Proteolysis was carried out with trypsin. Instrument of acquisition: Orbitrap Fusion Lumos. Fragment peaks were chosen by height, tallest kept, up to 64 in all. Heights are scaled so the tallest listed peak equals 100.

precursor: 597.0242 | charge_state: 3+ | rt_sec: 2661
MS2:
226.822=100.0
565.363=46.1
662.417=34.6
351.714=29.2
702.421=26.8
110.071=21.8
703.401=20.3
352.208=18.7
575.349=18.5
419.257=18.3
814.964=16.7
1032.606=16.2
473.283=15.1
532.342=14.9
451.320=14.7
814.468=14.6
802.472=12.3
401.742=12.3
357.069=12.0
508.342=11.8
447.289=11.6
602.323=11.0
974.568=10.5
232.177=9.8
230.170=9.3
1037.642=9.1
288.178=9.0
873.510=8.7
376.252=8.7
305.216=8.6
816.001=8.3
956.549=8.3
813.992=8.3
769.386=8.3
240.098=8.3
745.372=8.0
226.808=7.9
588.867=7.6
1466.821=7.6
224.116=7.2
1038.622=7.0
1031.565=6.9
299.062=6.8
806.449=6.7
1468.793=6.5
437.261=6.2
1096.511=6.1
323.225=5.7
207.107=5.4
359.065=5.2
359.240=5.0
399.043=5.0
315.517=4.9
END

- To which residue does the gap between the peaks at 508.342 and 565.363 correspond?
  With a residue mass of 57.021, glycine (G) matches the gap of 57.021.

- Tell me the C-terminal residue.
  K = lysine.

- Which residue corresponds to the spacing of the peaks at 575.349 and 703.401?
  gap=128.052; residue=glutamine (Q); residue mass=128.059

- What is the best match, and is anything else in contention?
  (+304.21)-AAQQVATLHGGK(+304.21)
Estimated probability: 99%

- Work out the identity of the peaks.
  110.071 (imm. H), 305.216 (cleaved tag), 351.714 (y4²⁺), 376.252 (b1), 447.289 (b2), 451.320 (y1), 508.342 (y2), 565.363 (y3), 575.349 (b3), 702.421 (y4), 703.401 (b4), 802.472 (b5), 873.510 (b6), 956.549 (b7-H2O), 974.568 (b7)

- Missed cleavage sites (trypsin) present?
  No.

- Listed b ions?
  b1, b2, b3, b4, b5, b6 and b7.

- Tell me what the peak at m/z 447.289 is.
  m/z 447.289 is identified as b2, representing the first 2 residues (AA), charge 1+.

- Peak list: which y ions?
  y1, y2, y3 and y4.